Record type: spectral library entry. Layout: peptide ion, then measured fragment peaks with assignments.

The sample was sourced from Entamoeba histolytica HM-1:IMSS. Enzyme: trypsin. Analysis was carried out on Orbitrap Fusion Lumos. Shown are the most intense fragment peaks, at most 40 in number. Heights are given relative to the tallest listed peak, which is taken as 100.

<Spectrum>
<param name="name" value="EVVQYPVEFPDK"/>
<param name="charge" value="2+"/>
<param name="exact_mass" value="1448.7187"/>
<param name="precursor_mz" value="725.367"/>
<moz>169.133 183.113 197.128 201.123 211.108 213.087 215.139 228.134 229.118 231.113 244.093 244.213 246.181 249.124 259.108 264.134 300.203 310.177 326.171 327.203 328.187 359.193 374.135 473.241 506.262 600.269 635.302 671.313 784.398 818.389 831.424 947.432 982.547 994.487 1027.487 1105.521 1122.553 1174.514 1175.537 1221.616</moz>
<intensity>11 19 19 98 24 11 15 63 69 18 10 40 11 32 17 10 24 21 29 13 10 63 19 20 35 10 17 15 14 18 100 33 28 49 13 19 17 10 18 14</intensity>
<annotation>"internal PV-CO" "" "internal PV" "a2" "b2-H2O" "internal PD" "" "internal VQ" "b2" "" "" "" "" "" "" "" "" "b3-H2O" "internal PVE" "internal VVQ" "b3" "y3" "" "internal PVEF" "y4" "" "y5" "" "" "" "y7" "" "" "y8" "" "y9-NH3" "y9" "" "" "y10"</annotation>
</Spectrum>
Match confidence: 0.99

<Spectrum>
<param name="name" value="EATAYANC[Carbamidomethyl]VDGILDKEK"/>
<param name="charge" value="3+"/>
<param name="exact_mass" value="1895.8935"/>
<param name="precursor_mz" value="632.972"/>
<moz>155.081 159.092 169.061 173.092 183.076 186.087 201.087 201.123 207.113 226.119 232.111 235.108 240.134 244.213 256.129 258.145 266.113 275.081 276.155 284.124 309.156 327.167 337.151 346.117 355.161 404.250 519.278 588.799 645.821 681.340 762.871 798.392 798.893 799.390 802.466 917.493 1016.563 1176.594 1290.637 1361.673</moz>
<intensity>31 13 16 71 26 66 27 11 35 19 11 34 11 28 11 14 32 15 12 56 31 16 38 13 38 27 26 23 30 46 53 13 15 18 51 100 38 25 25 13</intensity>
<annotation>"" "" "" "a2" "b2-H2O" "internal AN" "b2" "" "internal AY-CO" "" "" "internal AY" "" "" "" "y2-H2O" "" "internal NC[Carbamidomethyl]" "y2" "b3-H2O" "" "" "" "internal ANC[Carbamidomethyl]" "b4-H2O" "y3" "y4" "y10 2+" "y11 2+" "y12 2+" "y13 2+" "y14 2+" "y14 2+ M+1" "y14 2+ M+2" "y7" "y8" "y9" "y10" "y11" "y12"</annotation>
</Spectrum>
Match confidence: 0.99

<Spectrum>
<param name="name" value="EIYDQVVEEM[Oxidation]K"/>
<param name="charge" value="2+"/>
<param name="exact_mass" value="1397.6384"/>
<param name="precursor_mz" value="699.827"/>
<moz>147.113 197.129 215.139 225.123 230.150 243.134 244.093 251.103 279.098 294.148 296.124 341.182 343.162 359.193 388.187 405.180 407.156 423.191 430.713 470.225 488.236 503.214 506.225 520.240 534.222 552.233 587.303 631.272 651.301 686.372 730.339 750.370 797.403 814.430 861.401 878.429 929.457 993.454 1092.519 1156.518</moz>
<intensity>6 17 100 8 5 23 10 5 21 17 5 8 5 4 7 12 19 11 4 7 11 9 6 4 7 29 22 4 38 14 4 19 7 7 9 9 16 20 24 20</intensity>
<annotation>"y1" "" "a2" "b2-H2O" "y2-CH4SO" "b2" "internal DQ" "internal YD-CO" "internal YD" "y2" "" "" "internal DQV" "y3-CH4SO" "b3-H2O" "y3-H2O" "internal YDQ" "y3" "y7-H2O 2+" "" "y4-CH4SO" "b4-H2O" "internal YDQV" "internal IYDQ" "y4-H2O" "y4" "y5-CH4SO" "b5-H2O" "y5" "y6-CH4SO" "b6-H2O" "y6" "" "y7-CH4SO" "y7-NH3" "y7" "y8-CH4SO" "y8" "y9-CH4SO" "y9"</annotation>
</Spectrum>
Match confidence: 0.99

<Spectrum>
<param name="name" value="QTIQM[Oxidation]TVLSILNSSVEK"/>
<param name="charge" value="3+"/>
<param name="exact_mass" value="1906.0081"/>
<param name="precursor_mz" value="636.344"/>
<moz>155.118 159.092 173.129 186.124 197.128 199.181 201.124 230.114 276.156 296.197 309.651 337.171 342.162 351.169 359.138 377.700 386.705 400.703 409.708 471.256 500.760 549.287 600.279 600.879 601.268 618.292 663.332 683.317 684.299 701.328 719.338 757.484 776.414 800.398 818.405 889.501 914.481 976.532 1000.507 1089.609</moz>
<intensity>9 9 27 16 9 14 21 11 9 10 12 15 12 33 11 15 16 16 13 19 10 30 10 11 9 15 68 9 9 31 25 9 100 28 19 13 9 64 15 44</intensity>
<annotation>"" "" "internal TV-CO" "" "" "" "internal TV" "b2" "y2" "" "" "" "" "" "" "" "" "" "" "b4" "" "y5" "b5-H2O" "" "b5-NH3" "b5" "y6" "" "" "b6-H2O" "b6" "" "y7" "b7-H2O" "b7" "y8" "" "y9" "b9-H2O" "y10"</annotation>
</Spectrum>
Match confidence: 0.99

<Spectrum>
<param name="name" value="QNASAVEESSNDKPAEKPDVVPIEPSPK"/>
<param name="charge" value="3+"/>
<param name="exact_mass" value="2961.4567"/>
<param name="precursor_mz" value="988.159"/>
<moz>225.098 226.082 243.109 244.166 297.119 314.146 366.141 383.167 384.150 410.239 426.236 428.251 437.178 454.205 455.188 554.256 557.294 767.429 801.939 865.987 866.493 884.409 965.567 976.490 982.156 982.488 1024.539 1067.553 1132.072 1177.646 1188.088 1196.598 1215.549 1246.131 1259.605 1281.650 1305.742 1325.170 1360.692 1602.877</moz>
<intensity>18 27 39 53 28 31 35 13 19 14 12 80 50 12 29 23 12 100 16 30 38 13 19 15 33 81 12 24 18 84 19 50 12 31 14 27 16 23 21 37</intensity>
<annotation>"b2-H2O" "b2-NH3" "b2" "y2" "b3-NH3" "b3" "" "b4-H2O" "b4-NH3" "y4-H2O" "internal KPAE" "y4" "" "b5-H2O" "b5-NH3" "b6-NH3" "y5" "y7" "y15 2+" "y16 2+" "y8" "b17-H2O 2+" "y9" "" "prec-H2O 3+" "prec-NH3 3+" "" "y20 2+" "y21 2+" "y11" "y22-NH3 2+" "y22 2+" "" "y23 2+" "b24-NH3 2+" "y24 2+" "y12" "y25 2+" "y26 2+" "y15"</annotation>
</Spectrum>
Match confidence: 0.99